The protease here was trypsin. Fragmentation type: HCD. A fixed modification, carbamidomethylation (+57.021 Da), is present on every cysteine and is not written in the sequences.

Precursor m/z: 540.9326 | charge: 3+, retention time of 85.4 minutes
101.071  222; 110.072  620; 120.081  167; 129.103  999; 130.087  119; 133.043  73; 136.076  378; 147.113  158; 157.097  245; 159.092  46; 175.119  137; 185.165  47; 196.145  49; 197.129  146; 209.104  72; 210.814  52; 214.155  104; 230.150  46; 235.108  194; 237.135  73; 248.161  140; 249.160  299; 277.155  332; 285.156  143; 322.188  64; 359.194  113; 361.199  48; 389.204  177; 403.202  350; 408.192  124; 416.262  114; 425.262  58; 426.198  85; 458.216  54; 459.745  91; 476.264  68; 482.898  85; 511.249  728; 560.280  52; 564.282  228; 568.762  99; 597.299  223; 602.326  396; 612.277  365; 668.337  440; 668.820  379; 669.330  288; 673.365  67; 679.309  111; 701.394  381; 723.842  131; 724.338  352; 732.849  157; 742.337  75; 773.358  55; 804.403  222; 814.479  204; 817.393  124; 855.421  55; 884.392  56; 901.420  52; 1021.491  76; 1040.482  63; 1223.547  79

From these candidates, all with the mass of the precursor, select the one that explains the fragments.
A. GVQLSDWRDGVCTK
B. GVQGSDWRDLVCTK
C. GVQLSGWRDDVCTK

Option A.

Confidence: 0.99
Peak assignments: 101.07 [Imm-Q] | 129.10 [a(2)] | 130.09 [y(1)-NH3] | 133.04 [Imm-C(cam)] | 147.11 [y(1)] | 157.10 [b(2)] | 159.09 [Imm-W] | 230.15 [y(2)-H2O] | 248.16 [y(2)] | 285.16 [b(3)] | 408.19 [y(3)] | 458.22 [internal DWR] | 511.25 [y(8)++] | 564.28 [y(5)] | 568.76 [y(9)++] | 612.28 [y(10)++] | 668.82 [y(11)++] | 679.31 [y(6)] | 723.84 [y(12)-H2O++] | 724.34 [y(12)-NH3++] | 732.85 [y(12)++] | 817.39 [y(7)-H2O] | 1021.49 [y(8)] | 1040.48 [b(9)-NH3] | 1223.55 [y(10)]